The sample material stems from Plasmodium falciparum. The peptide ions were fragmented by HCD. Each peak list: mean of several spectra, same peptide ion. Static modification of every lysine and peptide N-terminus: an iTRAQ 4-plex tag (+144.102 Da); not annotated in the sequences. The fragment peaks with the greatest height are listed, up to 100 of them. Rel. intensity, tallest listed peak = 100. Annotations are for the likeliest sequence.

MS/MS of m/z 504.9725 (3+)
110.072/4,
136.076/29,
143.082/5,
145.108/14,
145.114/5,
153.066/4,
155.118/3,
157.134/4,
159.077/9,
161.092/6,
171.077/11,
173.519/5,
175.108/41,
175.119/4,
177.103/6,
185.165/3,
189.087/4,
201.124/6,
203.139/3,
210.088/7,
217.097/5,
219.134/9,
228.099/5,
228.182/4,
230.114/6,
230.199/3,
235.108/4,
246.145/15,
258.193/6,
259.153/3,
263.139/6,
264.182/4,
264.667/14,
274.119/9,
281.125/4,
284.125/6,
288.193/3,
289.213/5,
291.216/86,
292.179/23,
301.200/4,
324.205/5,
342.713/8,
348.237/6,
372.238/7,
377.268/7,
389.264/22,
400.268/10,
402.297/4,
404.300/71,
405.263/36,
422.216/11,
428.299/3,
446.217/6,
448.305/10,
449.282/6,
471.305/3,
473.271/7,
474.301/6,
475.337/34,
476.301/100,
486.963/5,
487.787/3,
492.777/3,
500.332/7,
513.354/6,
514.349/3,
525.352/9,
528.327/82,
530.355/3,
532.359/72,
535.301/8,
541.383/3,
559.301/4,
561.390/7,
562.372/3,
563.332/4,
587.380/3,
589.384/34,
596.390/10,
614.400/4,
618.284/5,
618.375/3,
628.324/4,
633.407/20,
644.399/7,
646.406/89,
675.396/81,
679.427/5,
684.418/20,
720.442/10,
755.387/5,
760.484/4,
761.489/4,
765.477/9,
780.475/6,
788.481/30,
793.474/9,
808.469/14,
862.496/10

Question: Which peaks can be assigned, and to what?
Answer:
291.216	y1 +K
404.300	y2 +L
475.337	y3 +A
532.359	y4 +G
633.407	y5 +T
720.442	y6 +S
292.179	b1 +F
405.263	b2 +I
476.301	b3 +A
589.384	b4 +L
646.406	b5 +G
793.474	b6 +F
514.349	y4-H2O
862.496	b7-H2O
264.182	a1
377.268	a2
448.305	a3
561.390	a4
765.477	a6
159.077	int TG
161.092	int ST-CO
171.077	int ST-H2O
189.087	int ST
217.097	int FS-H2O
230.114	int TGA
235.108	int FS
145.108	tag ion

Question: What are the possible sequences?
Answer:
1. FIALGFSTGALK [0.99]

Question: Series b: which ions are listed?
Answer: b1, b2, b3, b4, b5 and b6.

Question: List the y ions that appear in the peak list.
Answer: y1, y2, y3, y4, y5 and y6.